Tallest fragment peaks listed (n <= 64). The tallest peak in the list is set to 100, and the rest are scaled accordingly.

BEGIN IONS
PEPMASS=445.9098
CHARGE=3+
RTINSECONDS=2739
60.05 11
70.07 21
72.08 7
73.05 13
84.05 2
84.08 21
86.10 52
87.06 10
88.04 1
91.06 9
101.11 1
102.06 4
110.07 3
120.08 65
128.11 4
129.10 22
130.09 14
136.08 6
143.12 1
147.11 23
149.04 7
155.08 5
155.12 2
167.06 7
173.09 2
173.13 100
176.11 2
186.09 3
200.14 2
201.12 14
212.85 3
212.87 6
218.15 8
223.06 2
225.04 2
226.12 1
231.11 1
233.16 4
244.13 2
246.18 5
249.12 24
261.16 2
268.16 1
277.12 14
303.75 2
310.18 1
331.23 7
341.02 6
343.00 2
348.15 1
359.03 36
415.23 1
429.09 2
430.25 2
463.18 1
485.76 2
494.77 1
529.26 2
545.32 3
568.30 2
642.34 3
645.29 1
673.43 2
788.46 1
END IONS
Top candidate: SLFEADKVDLAK (firm, 99%)
Mods: none
Molecular formula: C60H98N14O20
Precursor error: -0.5 ppm
Share of listed intensity explained: 71%
From protein: Phosphoglycerate kinase (pgk, A0A3F3H4C0)
Residues: 247-258
Organism: Fructobacillus tropaeoli
Precursor neutral mass: 1334.708 Da
Order not fixed by the main ion series: S1-L2, V8-D9
Identified fragments: 147.11: y1, 218.15: y2, 331.23: y3, 545.32: y5, 673.43: y6, 788.46: y7, 430.25: y8^2, 494.77: y9^2, 568.30: y10^2, 201.12: b2, 129.10: y1-18, 130.09: y1-17, 200.14: y2-18, 485.76: y9-18^2, 645.29: b6-18, 60.05: a1, 173.13: a2, 233.16: LF-28 internal, 244.13: DK internal, 249.12: FE-28 internal, 261.16: LF internal, 277.12: FE internal, 348.15: FEA internal, 463.18: FEAD internal, 72.08: immonium V, 84.05: immonium E-18, 84.08: immonium K-17, 86.10: immonium L/I, 88.04: immonium D, 101.11: immonium K, 102.06: immonium E, 120.08: immonium F

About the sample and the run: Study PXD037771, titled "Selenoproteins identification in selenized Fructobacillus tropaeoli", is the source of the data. Sample organism: Fructobacillus tropaeoli. Cell-free extract separated by SEC (Superdex 200) with ICP-MS detection of Se; main peak collected, reduced (DTT), alkylated (iodoacetamide), trypsin digested on filter; nanoLC C18 90 min gradient, Q Exactive HF MS/MS. Recorded for this sample: strain: CRL 2034; material: cell-free extract; medium: MRSf; time: 24 h growth; extract: size-exclusion chromatography selenium peak fraction, trypsin digest. The sample was digested using trypsin. MS instrument: Q Exactive HF | fragmentation: HCD.